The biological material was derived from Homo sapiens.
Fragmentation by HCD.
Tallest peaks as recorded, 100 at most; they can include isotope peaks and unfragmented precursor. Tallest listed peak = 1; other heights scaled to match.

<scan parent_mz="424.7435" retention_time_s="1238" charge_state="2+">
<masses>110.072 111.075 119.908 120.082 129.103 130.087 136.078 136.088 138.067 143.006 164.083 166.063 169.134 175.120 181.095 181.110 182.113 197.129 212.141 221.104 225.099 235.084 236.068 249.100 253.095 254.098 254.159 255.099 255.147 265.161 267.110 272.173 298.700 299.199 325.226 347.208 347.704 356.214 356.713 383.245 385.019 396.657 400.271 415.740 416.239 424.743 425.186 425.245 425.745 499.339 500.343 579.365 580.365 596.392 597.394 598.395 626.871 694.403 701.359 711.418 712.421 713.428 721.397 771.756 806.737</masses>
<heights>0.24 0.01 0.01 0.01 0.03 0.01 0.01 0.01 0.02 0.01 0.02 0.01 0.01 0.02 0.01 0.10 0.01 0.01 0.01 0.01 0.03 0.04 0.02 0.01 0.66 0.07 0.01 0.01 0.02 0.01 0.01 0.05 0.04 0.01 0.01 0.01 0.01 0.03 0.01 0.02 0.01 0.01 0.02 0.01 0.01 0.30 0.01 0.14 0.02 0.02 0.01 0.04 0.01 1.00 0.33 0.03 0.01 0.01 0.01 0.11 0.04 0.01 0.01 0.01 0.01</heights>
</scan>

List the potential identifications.
HDPVKPR
Chance of being right: 99%

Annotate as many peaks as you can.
{"110.07": "imm H", "111.08": "imm H iso1", "169.13": "PV-CO internal", "175.12": "y1", "197.13": "PV internal", "225.10": "a2", "235.08": "b2-H2O", "253.10": "b2", "254.10": "b2 iso1", "255.10": "b2 iso2", "255.15": "y2-NH3", "272.17": "y2", "298.70": "y5 2+", "299.20": "y5 2+ iso1", "325.23": "PVK internal", "347.21": "y6-H2O 2+", "347.70": "y6-NH3 2+", "356.21": "y6 2+", "356.71": "y6 2+ iso1", "383.25": "y3-NH3", "400.27": "y3", "415.74": "prec-H2O 2+", "416.24": "prec-H2O 2+ iso1", "424.74": "prec 2+", "425.25": "prec 2+ iso1", "425.75": "prec 2+ iso2", "499.34": "y4", "500.34": "y4 iso1", "579.37": "y5-NH3", "580.37": "y5-NH3 iso1", "596.39": "y5", "597.39": "y5 iso1", "598.40": "y5 iso2", "711.42": "y6", "712.42": "y6 iso1", "713.43": "y6 iso2"}

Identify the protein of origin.
DNA polymerase eta (POLH, Q9Y253), residues 307 to 313.

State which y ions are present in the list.
y1, y2, y3, y4, y5 and y6.